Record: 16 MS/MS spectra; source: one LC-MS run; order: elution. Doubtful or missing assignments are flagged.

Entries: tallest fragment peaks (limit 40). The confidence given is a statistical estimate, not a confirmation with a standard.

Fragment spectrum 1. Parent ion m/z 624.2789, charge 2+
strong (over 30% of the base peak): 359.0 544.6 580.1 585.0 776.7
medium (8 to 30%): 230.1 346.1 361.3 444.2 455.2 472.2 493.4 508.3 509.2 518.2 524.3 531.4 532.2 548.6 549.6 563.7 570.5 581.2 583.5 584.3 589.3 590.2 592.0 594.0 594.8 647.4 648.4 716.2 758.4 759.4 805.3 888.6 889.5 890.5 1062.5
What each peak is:
  346.1 y2
  647.4 y5
  889.5 y7
  230.1 b2
  359.0 b3
  472.2 b4
  716.2 b6
  759.4 y6-NH3
  455.2 b4-NH3
  444.2 a4
  648.4 y5 M+1
  890.5 y7 M+1
Call: NDEIEDGEK(+43.01)R (prob. 90%)
Precursor error: +0.5 ppm | Cleavages seen: 6 of 9 | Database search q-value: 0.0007 | Residues the ladder does not order: N1-D2, G7-E8, K9-R10

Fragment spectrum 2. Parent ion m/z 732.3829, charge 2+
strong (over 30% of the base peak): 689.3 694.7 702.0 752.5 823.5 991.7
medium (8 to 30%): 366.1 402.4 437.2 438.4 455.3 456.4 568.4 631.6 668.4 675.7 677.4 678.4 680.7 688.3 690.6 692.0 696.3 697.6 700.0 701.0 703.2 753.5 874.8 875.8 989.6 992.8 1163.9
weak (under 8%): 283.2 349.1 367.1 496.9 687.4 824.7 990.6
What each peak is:
  568.4 y5
  752.5 y7
  823.5 y8
  991.7 y10
  402.4 b3
  283.2 b2-H2O
  455.3 b4-H2O
  753.5 y7 M+1
  824.7 y8 M+1
  992.8 y10 M+1
Call: EK(+43.01)TAPAAPSPQPAR (prob. 70%); or (+43.01)-EKTAPAAPSPQPAR (prob. 20%)
These differ only in where the modification sits.

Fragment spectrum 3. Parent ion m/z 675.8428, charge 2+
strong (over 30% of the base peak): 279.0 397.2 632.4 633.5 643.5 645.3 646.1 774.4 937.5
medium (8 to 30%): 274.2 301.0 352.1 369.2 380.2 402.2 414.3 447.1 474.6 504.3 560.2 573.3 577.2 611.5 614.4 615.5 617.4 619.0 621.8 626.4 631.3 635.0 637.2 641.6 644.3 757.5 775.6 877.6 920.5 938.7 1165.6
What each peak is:
  274.2 y2
  402.2 y3
  573.3 y4
  774.4 y6
  937.5 y7
  1165.6 y9
  301.0 b3
  577.2 b5
  920.5 y7-NH3
  397.2 b4-NH3
  560.2 b5-NH3
  775.6 y6 M+1
  938.7 y7 M+1
Call: GQDLYNSK(+43.01)QVR (prob. 90%)
Precursor error: +1.7 ppm | Cleavages seen: 7 of 10 | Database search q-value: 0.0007 | Residues the ladder does not order: G1-Q2, N6-S7, V10-R11

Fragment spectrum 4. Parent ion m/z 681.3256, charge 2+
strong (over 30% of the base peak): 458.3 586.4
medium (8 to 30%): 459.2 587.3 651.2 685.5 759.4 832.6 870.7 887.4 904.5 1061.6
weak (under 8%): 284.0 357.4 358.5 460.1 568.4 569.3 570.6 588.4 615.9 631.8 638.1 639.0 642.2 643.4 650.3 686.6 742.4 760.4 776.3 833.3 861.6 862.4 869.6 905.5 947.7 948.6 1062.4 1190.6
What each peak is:
  458.3 y4
  586.4 y5
  685.5 y6
  832.6 y7
  1061.6 y9
  1190.6 y10
  776.3 b6
  904.5 b7
  568.4 y5-H2O
  759.4 b6-NH3
  887.4 b7-NH3
  459.2 y4 M+1
  587.3 y5 M+1
  686.6 y6 M+1
  760.4 b6-NH3 M+1
  905.5 b7 M+1
Call: K(+43.01)ENDFVQPGER (prob. 75%); or (+43.01)-KENDFVQPGER (prob. 15%)
These differ only in where the modification sits.

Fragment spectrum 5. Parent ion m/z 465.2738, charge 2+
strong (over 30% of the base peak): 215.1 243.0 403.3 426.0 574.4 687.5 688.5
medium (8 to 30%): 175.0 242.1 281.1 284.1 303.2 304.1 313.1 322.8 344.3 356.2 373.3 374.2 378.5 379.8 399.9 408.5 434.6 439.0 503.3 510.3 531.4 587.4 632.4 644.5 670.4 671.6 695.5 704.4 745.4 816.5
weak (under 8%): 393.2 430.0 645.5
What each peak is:
  175.0 y1
  304.1 y2
  403.3 y3
  574.4 y4
  687.5 y5
  344.3 y5²⁺
  816.5 y6
  243.0 b2
  356.2 b3
  670.4 y5-NH3
  510.3 b4-NH3
  215.1 a2
  671.6 y5-NH3 M+1
  688.5 y5 M+1
Call: IELK(+43.01)VER (prob. 90%)
Precursor error: -1.2 ppm | Cleavages seen: 6 of 6 | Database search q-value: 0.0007 | Residues the ladder does not order: none

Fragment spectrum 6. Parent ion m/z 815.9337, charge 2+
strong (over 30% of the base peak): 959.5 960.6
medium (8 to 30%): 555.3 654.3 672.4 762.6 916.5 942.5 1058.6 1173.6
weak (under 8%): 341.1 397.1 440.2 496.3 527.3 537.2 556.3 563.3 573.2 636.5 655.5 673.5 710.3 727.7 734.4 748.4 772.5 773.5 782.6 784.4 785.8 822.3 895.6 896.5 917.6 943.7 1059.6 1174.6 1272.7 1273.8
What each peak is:
  563.3 y5
  734.4 y6
  959.5 y9
  1058.6 y10
  1173.6 y11
  1272.7 y12
  573.2 b6
  672.4 b7
  942.5 y9-NH3
  341.1 b4-H2O
  440.2 b5-H2O
  555.3 b6-H2O
  654.3 b7-H2O
  655.5 b7-H2O M+1
  673.5 b7 M+1
  943.7 y9-NH3 M+1
  960.6 y9 M+1
  1059.6 y10 M+1
  1174.6 y11 M+1
  1273.8 y12 M+1
Call: TGSIVDVPAGK(+43.01)AM(+15.99)LGR (prob. 40%); or other (prob. 60%)

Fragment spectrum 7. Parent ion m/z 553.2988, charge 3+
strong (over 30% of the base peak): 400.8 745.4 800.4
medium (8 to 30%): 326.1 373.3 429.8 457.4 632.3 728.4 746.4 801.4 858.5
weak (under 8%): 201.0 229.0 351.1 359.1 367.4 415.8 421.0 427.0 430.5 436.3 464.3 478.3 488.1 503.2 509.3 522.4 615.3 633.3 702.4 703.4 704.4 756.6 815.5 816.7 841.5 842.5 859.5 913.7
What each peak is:
  503.2 y5
  703.4 y7
  800.4 y8
  400.8 y8²⁺
  457.4 y9²⁺
  745.4 b6
  373.3 b6²⁺
  858.5 b7
  429.8 b7²⁺
  478.3 b8²⁺
  756.6 b14²⁺
  728.4 b6-NH3
  841.5 b7-NH3
  632.3 y6 or b5
  704.4 y7 M+1
  746.4 b6 M+1
  801.4 y8 M+1
  842.5 b7-NH3 M+1
  859.5 b7 M+1
Call: VM(+15.99)DK(+43.01)VLLPAEEGAVK (prob. 35%); or other (prob. 65%)

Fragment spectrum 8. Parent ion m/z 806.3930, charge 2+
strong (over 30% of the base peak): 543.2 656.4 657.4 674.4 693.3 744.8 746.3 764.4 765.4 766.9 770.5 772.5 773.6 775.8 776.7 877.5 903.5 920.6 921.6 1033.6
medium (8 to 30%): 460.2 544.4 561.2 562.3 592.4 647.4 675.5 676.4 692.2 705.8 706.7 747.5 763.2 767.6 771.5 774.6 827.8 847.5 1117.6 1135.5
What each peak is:
  592.4 y4
  693.3 y5
  920.6 y7
  1033.6 y8
  692.2 b6
  1135.5 b10
  676.4 y5-NH3
  561.2 b5-H2O
  674.4 b6-H2O
  460.2 b4-H2O or y3-NH3
  1117.6 b10-H2O or y9-NH3
  675.5 b6-H2O M+1
  921.6 y7 M+1
Call: EGYQTLLNTDMK(+43.01)R (prob. 35%); or other (prob. 65%)

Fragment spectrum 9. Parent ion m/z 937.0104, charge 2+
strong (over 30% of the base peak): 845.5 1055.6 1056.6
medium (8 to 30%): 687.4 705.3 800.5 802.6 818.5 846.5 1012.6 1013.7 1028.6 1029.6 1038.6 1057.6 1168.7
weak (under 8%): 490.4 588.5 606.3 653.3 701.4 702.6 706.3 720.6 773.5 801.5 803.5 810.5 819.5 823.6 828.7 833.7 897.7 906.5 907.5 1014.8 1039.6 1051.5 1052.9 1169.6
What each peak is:
  490.4 y5
  845.5 y8
  1055.6 y10
  1168.7 y11
  705.3 b6
  818.5 b7
  1028.6 b9
  1038.6 y10-NH3
  687.4 b6-H2O
  800.5 b7-H2O
  897.7 b8-H2O
  706.3 b6 M+1
  801.5 b7-H2O M+1
  819.5 b7 M+1
  846.5 y8 M+1
  1029.6 b9 M+1
  1039.6 y10-NH3 M+1
  1056.6 y10 M+1
  1169.6 y11 M+1
Call: IVTEDFLPLPSK(+43.01)GQTGK (prob. 40%); or other (prob. 60%)

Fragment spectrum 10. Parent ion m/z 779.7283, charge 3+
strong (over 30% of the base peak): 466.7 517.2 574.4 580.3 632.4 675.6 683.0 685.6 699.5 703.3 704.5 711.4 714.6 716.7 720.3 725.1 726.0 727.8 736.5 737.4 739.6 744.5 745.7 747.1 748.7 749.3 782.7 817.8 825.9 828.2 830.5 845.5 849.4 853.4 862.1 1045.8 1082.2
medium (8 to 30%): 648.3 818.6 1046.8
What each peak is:
  517.2 y5
  632.4 y6
  703.3 y7
  845.5 y9
  711.4 b14²⁺
  747.1 b15²⁺
  782.7 b16²⁺
  853.4 b18²⁺
  1082.2 b23²⁺
  704.5 y7 M+1
Call: LTPLVDDPK(+43.01)AAADAAAAADAEAAR (prob. 35%); or other (prob. 65%)

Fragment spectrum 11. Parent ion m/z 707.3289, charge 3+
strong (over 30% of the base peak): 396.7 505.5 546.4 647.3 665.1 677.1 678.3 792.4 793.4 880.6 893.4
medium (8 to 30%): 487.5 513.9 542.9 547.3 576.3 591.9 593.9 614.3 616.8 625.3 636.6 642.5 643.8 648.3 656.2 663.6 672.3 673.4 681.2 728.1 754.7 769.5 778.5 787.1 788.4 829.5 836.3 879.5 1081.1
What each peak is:
  792.4 y6
  396.7 y6²⁺
  893.4 y7
  681.2 b6
  505.5 b9²⁺
  614.3 b11²⁺
  665.1 b12²⁺
  793.4 y6 M+1
Call: DGK(+43.01)SYSTNLAFTPPEYMR (prob. 20%); or (+43.01)-DGKSYSTNLAFTPPEYMR (prob. 15%); or other (prob. 65%)
These differ only in where the modification sits.

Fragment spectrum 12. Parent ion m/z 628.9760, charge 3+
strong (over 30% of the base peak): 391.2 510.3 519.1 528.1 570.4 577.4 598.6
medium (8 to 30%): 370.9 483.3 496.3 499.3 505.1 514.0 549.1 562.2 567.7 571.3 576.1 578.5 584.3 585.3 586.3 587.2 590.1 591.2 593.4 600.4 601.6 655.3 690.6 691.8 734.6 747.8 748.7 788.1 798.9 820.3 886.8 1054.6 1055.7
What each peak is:
  391.2 y3
  577.4 y4
  690.6 y5
  598.6 b11²⁺
  655.3 b12²⁺
  747.8 b13²⁺
  496.3 a5
  578.5 y4 M+1
  691.8 y5 M+1
Call: FSDSSVQSDAK(+43.01)LWPFK (prob. 40%); or other (prob. 60%)

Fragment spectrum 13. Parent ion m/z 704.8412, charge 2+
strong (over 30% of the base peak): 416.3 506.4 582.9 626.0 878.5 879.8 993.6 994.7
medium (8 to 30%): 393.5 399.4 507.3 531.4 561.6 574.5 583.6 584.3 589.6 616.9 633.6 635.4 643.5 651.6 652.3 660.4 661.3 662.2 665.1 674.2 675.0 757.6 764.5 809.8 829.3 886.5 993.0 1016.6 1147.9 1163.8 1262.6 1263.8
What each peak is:
  393.5 y3
  506.4 y4
  635.4 y5
  878.5 y7
  993.6 y8
  416.3 b3
  531.4 b4
  1016.6 b8
  1262.6 b10
  399.4 b3-NH3
  886.5 b7-NH3
  507.3 y4 M+1
  994.7 y8 M+1
Call: DEK(+43.01)DWGEIFVK (prob. 80%); or (+43.01)-DEKDWGEIFVK (prob. 10%)
These differ only in where the modification sits.

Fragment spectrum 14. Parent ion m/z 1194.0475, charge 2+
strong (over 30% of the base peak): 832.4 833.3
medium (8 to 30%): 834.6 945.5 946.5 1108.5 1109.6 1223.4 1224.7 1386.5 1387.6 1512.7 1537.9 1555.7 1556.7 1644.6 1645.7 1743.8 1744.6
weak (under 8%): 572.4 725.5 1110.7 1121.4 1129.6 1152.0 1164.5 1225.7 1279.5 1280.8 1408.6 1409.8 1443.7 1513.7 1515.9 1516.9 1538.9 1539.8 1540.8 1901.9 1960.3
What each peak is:
  572.4 y4
  832.4 y6
  945.5 y7
  1108.5 y8
  1223.4 y9
  1386.5 y10
  1515.9 y11
  1644.6 y12
  1743.8 y13
  1901.9 y15
  1164.5 b11
  1279.5 b12
  1555.7 b14
  725.5 b8-H2O
  833.3 y6 M+1
  946.5 y7 M+1
  1109.6 y8 M+1
  1387.6 y10 M+1
  1516.9 y11 M+1
  1556.7 b14 M+1
  1645.7 y12 M+1
  1744.6 y13 M+1
Call: GK(+43.01)EAGSAVEEYDYLPYFYSR (prob. 65%); or (+43.01)-GKEAGSAVEEYDYLPYFYSR (prob. 20%)
These differ only in where the modification sits.

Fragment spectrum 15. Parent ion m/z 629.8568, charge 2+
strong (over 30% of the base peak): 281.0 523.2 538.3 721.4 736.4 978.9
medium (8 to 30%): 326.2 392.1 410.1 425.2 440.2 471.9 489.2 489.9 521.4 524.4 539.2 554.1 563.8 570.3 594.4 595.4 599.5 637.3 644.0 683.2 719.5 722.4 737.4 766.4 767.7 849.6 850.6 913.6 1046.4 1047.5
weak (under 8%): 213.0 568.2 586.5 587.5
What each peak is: -
Call: unidentified

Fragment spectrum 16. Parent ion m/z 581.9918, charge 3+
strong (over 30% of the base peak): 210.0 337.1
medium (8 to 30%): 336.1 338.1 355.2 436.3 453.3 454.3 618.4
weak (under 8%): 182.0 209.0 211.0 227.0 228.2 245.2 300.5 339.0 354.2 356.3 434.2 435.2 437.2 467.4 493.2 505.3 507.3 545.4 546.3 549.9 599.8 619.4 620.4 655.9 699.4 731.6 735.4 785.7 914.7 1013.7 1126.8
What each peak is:
  434.2 y4
  505.3 y5
  618.4 y6
  228.2 b2
  337.1 b6²⁺
  1013.7 b9
  507.3 b9²⁺
  620.4 b11²⁺
  655.9 b12²⁺
  619.4 y6 M+1
Call: (+43.01)-AISDEIKNVIIASATR (prob. 20%); or AISDEIK(+43.01)NVIIASATR (prob. 15%); or other (prob. 65%)
These differ only in where the modification sits.

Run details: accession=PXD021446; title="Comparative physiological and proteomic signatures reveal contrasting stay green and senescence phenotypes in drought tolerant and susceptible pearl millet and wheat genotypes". The study's record names Triticum aestivum and [Pennisetum] glaucum subsp. monodii. Comparative physiological and proteomic study of drought stress responses in drought-tolerant and susceptible genotypes of pearl millet (843-22B, ICTP8203) and wheat (White Fife, TRI 5630). Roots, leaves and seeds were collected from well-watered control and drought-stressed plants with four biological replicates per condition to define stay-green and senescence proteome signatures. Sample details: extract: total protein, SDS-PAGE pre-fractionated, in-gel tryptic digest. The digesting enzyme was trypsin. Instrument = LTQ Orbitrap Elite; fragmentation = CID. MS2 resolution: low (0.5 m/z tolerance).